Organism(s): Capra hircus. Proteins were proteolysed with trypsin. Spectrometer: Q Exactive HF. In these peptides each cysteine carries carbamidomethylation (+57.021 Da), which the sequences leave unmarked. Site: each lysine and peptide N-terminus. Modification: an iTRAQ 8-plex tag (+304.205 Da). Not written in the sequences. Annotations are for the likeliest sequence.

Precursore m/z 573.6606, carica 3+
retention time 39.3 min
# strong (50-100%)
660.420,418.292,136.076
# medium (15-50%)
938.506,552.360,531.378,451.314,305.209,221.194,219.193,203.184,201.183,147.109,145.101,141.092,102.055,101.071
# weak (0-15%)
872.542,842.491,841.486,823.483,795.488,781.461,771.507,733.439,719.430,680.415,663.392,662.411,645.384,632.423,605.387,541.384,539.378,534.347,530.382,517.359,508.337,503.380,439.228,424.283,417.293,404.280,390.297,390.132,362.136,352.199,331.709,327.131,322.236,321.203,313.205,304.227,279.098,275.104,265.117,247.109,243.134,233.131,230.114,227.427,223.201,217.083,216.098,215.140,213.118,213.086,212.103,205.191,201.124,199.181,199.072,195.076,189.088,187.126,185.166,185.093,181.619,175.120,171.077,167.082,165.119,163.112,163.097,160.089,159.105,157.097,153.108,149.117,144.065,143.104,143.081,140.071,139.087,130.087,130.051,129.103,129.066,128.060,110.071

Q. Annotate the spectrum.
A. 101.071 (imm(Q)), 102.055 (imm(E)), 136.076 (imm(Y)), 212.103 (int TQ-H2O), 230.114 (int TQ), 305.209 (cleaved tag), 331.709 (y3-H2O 2+), 390.297 (a1), 418.292 (b1), 451.314 (y1), 503.380 (a2), 531.378 (b2), 534.347 (y2-H2O), 552.360 (y2), 632.423 (a3), 660.420 (b3), 662.411 (y3-H2O), 663.392 (y3-NH3), 680.415 (y3), 781.461 (y4), 795.488 (a4), 823.483 (b4), 938.506 (b5)

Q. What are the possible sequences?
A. LLEYDTQTK (99%)

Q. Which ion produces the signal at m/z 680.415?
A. The peak at m/z 680.415 is assigned to y3, which represents the last 3 residues (QTK), charge 1+.

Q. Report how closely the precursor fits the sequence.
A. The expected m/z is 573.6643, making the error -6.5 ppm.

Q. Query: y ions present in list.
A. y1, y2, y3 and y4.

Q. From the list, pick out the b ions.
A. b1, b2, b3, b4 and b5.